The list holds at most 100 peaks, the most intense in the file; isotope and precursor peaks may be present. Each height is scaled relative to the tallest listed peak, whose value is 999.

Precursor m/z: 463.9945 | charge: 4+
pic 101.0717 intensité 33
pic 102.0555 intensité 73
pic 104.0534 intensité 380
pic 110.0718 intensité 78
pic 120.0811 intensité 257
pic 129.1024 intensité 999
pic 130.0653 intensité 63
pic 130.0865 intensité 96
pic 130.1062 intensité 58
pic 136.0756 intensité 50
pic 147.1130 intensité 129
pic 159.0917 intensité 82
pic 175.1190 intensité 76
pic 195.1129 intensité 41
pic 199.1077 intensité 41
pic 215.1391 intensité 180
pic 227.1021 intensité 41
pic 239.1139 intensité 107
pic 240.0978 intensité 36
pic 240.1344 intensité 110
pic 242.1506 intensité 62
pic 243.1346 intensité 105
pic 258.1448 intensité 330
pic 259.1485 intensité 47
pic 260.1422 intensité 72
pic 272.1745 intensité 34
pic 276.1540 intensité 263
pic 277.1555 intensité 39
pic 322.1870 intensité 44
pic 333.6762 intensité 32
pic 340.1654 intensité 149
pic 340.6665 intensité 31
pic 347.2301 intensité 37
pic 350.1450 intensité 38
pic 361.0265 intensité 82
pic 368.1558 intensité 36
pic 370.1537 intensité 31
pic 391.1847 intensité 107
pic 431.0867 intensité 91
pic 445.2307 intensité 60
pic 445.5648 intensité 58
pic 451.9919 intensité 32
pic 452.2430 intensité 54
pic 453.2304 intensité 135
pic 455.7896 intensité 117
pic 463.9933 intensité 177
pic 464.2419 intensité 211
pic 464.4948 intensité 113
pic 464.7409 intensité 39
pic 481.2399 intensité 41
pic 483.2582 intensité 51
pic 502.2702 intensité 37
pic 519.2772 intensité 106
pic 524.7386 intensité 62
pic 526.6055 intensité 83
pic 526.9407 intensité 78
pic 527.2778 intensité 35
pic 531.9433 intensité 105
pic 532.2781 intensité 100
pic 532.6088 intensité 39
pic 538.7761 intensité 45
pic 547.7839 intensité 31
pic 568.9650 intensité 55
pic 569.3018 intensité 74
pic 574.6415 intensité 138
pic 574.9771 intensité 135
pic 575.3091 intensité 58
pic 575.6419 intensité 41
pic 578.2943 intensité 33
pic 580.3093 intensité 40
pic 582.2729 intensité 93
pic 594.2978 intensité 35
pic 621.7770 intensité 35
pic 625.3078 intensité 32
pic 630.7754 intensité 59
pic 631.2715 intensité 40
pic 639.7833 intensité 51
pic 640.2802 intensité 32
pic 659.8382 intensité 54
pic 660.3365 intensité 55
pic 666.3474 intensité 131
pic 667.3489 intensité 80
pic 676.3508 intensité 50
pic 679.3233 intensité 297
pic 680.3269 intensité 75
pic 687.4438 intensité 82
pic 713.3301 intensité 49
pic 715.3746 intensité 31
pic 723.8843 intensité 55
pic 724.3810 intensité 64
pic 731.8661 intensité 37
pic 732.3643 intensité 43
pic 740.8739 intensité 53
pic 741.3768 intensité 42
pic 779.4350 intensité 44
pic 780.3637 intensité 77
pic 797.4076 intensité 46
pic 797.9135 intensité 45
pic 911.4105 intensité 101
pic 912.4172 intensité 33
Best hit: MKLEEKEWLFKDEK
P(correct): 0.99
Modifications: none
Chemical formula: C85H133N19O25S
Theoretical neutral mass: 1851.9441 Da
Precursor error: +2.6 ppm
Protein's organism: Homo sapiens
Assigned peaks: 102.0555 -> imm(E), 104.0534 -> imm(M), 120.0811 -> imm(F), 129.1024 -> y1-H2O, 130.0865 -> y1-NH3, 130.1062 -> y1-H2O isotope, 147.1130 -> y1, 159.0917 -> imm(W), 258.1448 -> y2-H2O, 259.1485 -> y2-H2O isotope, 260.1422 -> b2, 276.1540 -> y2, 277.1555 -> y2 isotope, 333.6762 -> y5 2+, 391.1847 -> y3, 463.9933 -> precursor 4+, 464.2419 -> precursor 4+ isotope, 464.4948 -> precursor 4+ 2nd isotope, 483.2582 -> y7 2+, 502.2702 -> b4, 519.2772 -> y4, 526.6055 -> b12 3+, 526.9407 -> b12 3+ isotope, 527.2778 -> b12 3+ 2nd isotope, 531.9433 -> y12 3+, 532.2781 -> y12 3+ isotope, 532.6088 -> y12 3+ 2nd isotope, 538.7761 -> y8-H2O 2+, 547.7839 -> y8 2+, 574.6415 -> y13 3+, 574.9771 -> y13 3+ isotope, 575.3091 -> y13 3+ 2nd isotope, 575.6419 -> y13 3+ 3rd isotope, 666.3474 -> y5, 667.3489 -> y5 isotope, 676.3508 -> y10 2+, 731.8661 -> y11-H2O 2+, 732.3643 -> y11-NH3 2+, 740.8739 -> y11 2+, 741.3768 -> y11 2+ isotope, 779.4350 -> y6, 797.4076 -> y12 2+, 797.9135 -> y12 2+ isotope
Another precursor seems to contribute: LETHMTPEMFR [z=3] - 175.1190 -> y1, 243.1346 -> b2, 322.1870 -> y2, 453.2304 -> y3, 481.2399 -> b4, 582.2729 -> y4, 679.3233 -> y5, 713.3301 -> b6, 911.4105 -> y7

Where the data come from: Sample species: Homo sapiens. Conditions of this sample: strain: HEK293T; medium: DMEM with 10% fetal calf serum and 2 mM glutamine; method: Q Exactive, HCD, label-free. enzyme=trypsin. Fragmentation used: HCD.